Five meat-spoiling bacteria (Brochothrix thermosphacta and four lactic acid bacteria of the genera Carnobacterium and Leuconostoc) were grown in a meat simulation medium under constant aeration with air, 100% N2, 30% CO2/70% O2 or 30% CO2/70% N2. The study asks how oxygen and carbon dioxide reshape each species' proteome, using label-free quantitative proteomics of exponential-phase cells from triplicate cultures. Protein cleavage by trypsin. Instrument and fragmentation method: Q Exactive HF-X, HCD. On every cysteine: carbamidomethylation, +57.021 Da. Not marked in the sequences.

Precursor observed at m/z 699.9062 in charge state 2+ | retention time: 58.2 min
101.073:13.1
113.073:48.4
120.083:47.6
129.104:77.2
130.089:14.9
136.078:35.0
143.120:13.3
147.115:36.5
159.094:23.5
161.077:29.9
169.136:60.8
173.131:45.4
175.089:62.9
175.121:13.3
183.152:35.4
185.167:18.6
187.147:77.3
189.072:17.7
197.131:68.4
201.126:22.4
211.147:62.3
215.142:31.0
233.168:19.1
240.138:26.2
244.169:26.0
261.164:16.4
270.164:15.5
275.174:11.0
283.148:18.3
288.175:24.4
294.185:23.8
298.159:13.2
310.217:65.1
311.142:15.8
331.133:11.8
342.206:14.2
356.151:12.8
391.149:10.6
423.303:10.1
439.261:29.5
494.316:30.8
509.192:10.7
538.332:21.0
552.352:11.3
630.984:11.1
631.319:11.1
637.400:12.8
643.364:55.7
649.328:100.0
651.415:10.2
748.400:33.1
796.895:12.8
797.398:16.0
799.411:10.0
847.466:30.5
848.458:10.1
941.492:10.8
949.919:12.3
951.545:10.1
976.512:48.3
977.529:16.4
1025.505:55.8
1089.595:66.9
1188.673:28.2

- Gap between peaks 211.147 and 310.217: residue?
  Measured gap 99.070 versus residue mass 99.068: a match to valine (V).

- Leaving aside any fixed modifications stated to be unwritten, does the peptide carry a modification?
  No modification to report.

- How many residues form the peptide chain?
  Residues: 12.

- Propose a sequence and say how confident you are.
  1. IPVLEVVPEEFK (prob. 0.99)

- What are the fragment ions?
  120.083 (Imm-F), 129.104 (y(1)-H2O), 130.089 (y(1)-NH3), 147.115 (y(1)), 183.152 (a(2)), 211.147 (b(2)), 294.185 (y(2)), 310.217 (b(3)), 342.206 (internal VLE), 356.151 (internal PEE), 423.303 (b(4)), 439.261 (internal PVLE), 538.332 (internal PVLEV), 552.352 (b(5)), 631.319 (y(5)-H2O), 637.400 (internal PVLEVV), 643.364 (y(11)²⁺), 649.328 (y(5)), 651.415 (b(6)), 748.400 (y(6)), 847.466 (y(7)), 976.512 (y(8)), 1089.595 (y(9)), 1188.673 (y(10))

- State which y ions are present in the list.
  y1, y2, y5, y6, y7, y8, y9, y10 and y11.